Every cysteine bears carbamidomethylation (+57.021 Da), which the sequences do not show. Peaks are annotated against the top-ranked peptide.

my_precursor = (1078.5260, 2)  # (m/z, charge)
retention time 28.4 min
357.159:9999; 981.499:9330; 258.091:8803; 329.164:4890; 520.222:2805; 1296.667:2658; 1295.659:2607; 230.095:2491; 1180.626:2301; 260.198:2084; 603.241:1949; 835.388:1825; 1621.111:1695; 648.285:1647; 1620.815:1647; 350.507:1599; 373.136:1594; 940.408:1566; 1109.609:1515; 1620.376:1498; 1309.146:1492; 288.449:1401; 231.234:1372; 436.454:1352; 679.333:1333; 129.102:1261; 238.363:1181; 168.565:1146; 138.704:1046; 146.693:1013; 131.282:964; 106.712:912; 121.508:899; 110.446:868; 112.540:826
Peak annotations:
260.20 y2
981.50 y9
1109.61 y10
1180.63 y11
1295.66 y12
258.09 b2
357.16 b3
520.22 b4
648.29 b5
129.10 y1-18
940.41 b17-17^2
230.10 a2
329.16 a3
1296.67 y12 isotope
Top hit: (+26.02)-CAVYQNVDAKPHTDAAEIK [good, 90%]
Theoretical neutral mass: 2155.0368 Da | Mass error: +0.3 ppm | Intensity explained: 66% | Taxon: Prevotella intermedia | Order taken from the database: C1-A2, N6-V7, P11-E17, I18-K19

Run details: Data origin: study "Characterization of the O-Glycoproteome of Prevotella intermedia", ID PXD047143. Source organism: Prevotella intermedia ATCC 25611 = DSM 20706. Recorded for this sample: strain: ATCC 25611. Proteolytic enzyme: trypsin. Spectra from Orbitrap Fusion Lumos.